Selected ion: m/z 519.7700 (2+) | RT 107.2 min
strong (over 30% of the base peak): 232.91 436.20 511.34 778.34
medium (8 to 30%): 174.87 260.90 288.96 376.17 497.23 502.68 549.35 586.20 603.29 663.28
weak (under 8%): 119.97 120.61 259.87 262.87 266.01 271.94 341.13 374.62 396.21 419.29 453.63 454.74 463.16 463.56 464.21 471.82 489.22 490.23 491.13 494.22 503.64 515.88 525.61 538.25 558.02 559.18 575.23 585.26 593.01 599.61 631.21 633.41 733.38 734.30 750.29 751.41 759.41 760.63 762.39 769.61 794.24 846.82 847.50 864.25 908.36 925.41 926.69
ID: IFDNLFNR [almost certain]
Modifications: none | Chemical formula: C48H71N13O13 | Calculated monoisotopic mass: 1037.5294 Da | Bond coverage: 7 of 7 | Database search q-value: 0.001 | From protein: DUF4214 domain-containing protein (TOL2_C14170, K0NFB3) | Location: 68-75 | Order taken from the database: none
Marked peaks:
ion	m/z
y2	288.96
y3	436.20
y4	549.35
y5	663.28
y6	778.34
y7	925.41
y7^2+	463.16
b3	376.17
b4	490.23
b5	603.29
b6	750.29
b7	864.25
b5-H2O	585.26
b5-NH3	586.20
b6-NH3	733.38
a5	575.23
b6-NH3 isotope	734.30

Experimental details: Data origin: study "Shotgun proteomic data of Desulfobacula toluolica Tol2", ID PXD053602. Sample species: Desulfobacula toluolica Tol2. Recorded for this sample: strain: Tol2; material: cells. Proteolysis was carried out with trypsin. Spectrometer: Bruker Daltonics amaZon series. Low-resolution MS/MS; allow 0.5 m/z on fragment masses.